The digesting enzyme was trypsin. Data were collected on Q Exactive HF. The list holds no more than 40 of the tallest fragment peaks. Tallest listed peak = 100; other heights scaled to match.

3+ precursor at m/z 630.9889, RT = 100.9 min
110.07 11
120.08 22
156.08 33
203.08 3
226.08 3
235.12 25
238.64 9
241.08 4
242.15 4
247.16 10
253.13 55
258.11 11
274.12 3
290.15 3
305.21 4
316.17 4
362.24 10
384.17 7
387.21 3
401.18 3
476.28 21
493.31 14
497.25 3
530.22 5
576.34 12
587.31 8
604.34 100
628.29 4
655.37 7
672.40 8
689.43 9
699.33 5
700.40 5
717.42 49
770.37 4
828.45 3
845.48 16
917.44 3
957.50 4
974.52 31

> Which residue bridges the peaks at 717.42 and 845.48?
Spacing 128.06 -> glutamine (Q), residue mass 128.06.

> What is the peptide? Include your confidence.
[TMTpro]-GNQLQEFAAMLMPH
Conf.: 0.99
Also possible: none

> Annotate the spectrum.
110.07 immonium H
120.08 immonium F
156.08 y_1+
203.08 AM internal
235.12 y_2-H2O+
242.15 QL internal
253.13 y_2+
258.11 QE internal
274.12 AAM internal
290.15 FAA internal
305.21 tag ion
316.17 AML internal
362.24 b_1+
384.17 y_3+
387.21 AAML internal
476.28 b_2+
497.25 y_4+
576.34 a_3+
587.31 b_3-NH3+
604.34 b_3+
628.29 y_5+
689.43 a_4+
699.33 y_6+
700.40 b_4-NH3+
717.42 b_4+
770.37 y_7+
828.45 b_5-NH3+
845.48 b_5+
917.44 y_8+
957.50 b_6-NH3+
974.52 b_6+

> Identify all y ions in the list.
y1, y2, y3, y4, y5, y6, y7 and y8.

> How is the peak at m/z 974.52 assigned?
Identity of m/z 974.52: b_6+ - the first 6 residues (GNQLQE), charge 1+.

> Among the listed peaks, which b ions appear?
b1, b2, b3, b4, b5 and b6.